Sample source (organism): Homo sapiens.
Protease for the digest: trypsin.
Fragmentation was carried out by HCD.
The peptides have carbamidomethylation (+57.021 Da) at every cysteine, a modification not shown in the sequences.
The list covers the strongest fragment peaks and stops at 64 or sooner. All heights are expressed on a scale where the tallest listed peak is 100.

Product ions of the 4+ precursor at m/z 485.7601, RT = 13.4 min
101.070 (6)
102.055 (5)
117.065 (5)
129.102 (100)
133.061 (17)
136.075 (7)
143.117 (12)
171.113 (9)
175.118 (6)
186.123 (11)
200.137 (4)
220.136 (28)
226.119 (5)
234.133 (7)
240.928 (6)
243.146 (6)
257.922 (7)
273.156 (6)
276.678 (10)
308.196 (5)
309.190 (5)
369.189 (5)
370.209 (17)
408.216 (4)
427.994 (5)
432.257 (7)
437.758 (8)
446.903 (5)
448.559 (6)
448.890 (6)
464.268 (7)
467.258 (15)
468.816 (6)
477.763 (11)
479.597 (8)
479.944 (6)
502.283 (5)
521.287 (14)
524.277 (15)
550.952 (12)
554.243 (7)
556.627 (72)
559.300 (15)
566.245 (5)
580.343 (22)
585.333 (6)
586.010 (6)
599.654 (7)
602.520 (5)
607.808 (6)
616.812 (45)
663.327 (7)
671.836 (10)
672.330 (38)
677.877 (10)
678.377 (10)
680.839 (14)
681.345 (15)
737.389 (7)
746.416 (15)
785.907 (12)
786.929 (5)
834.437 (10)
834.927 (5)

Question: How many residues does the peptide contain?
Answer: It has 17 residues.

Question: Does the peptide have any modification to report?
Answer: Yes, it is modified: deamidation on N8.

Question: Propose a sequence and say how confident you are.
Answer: SGKPPLQN[+0.9840]NEKEGKKER, probability 90%; alternatively SGKPPLQNN[+0.9840]EKEGKKER, probability 5%
Too few site-determining ions to place the modification firmly.

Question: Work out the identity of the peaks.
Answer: imm. Q = 101.070; imm. E = 102.055; a2 = 117.065; y1 = 175.118; int. GK = 186.123; b5++ = 234.133; b3 = 273.156; int. PPL = 308.196; y5++ = 309.190; b4 = 370.209; y3 = 432.257; y7++ = 437.758; b5 = 467.258; y8++ = 502.283; y13+++ = 524.277; y14+++ = 556.627; y9++ = 559.300; b6 = 580.343; y10-H2O++ = 607.808; y10++ = 616.812; y11-H2O++ = 671.836; y11-NH3++ = 672.330; y11++ = 680.839; y11++ iso1 = 681.345; y12++ = 737.389; y6 = 746.416; y13++ = 785.907; y14++ = 834.437

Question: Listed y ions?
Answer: y1, y3, y5, y6, y7, y8, y9, y10, y11, y12, y13 and y14.

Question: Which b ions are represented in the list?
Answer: b3, b4, b5 and b6.